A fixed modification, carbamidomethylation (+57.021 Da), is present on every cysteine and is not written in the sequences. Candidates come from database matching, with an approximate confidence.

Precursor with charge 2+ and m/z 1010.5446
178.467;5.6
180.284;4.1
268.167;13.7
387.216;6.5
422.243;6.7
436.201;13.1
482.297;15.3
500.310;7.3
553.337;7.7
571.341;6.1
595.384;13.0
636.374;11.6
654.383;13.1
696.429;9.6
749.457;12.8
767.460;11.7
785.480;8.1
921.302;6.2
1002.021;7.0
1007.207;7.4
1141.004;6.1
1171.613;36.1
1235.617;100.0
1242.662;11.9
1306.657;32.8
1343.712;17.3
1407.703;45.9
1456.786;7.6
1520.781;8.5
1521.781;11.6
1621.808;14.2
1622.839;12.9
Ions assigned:
268.167 b_3-H2O
436.201 y_4
482.297 b_5-H2O
500.310 b_5
595.384 b_6-H2O
696.429 b_7-H2O
767.460 b_8-H2O
785.480 b_8
1171.613 y_11-CH4SO
1235.617 y_11
1242.662 y_12-CH4SO
1306.657 y_12
1343.712 y_13-CH4SO
1407.703 y_13
1456.786 y_14-CH4SO
1520.781 y_14
1521.781 y_14 13C
Ranked matches:
1. ATLLTLTAPEM[Oxidation]TVLLGGM[Oxidation]R [strong]
Calculated mass: 2019.0744 Da
Share of listed intensity explained: 74%
Backbone bonds with an ion: 5 of 18
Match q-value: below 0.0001
Protein: Catalase-peroxidase (katG, A0A0D8FQQ1)
Residues: 606-624
Species: Ferrimicrobium acidiphilum
Observed mass: 2019.075 Da
Order not shown by the fragments: A1-T5, P9-L15, G16-R19

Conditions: Material from Ferrimicrobium acidiphilum DSM 19497 was analysed. Experimental condition: strain: DSM 19497; material: cells. The enzyme used for digestion was trypsin. Spectra were acquired by HCD fragmentation; the instrument was Orbitrap Fusion.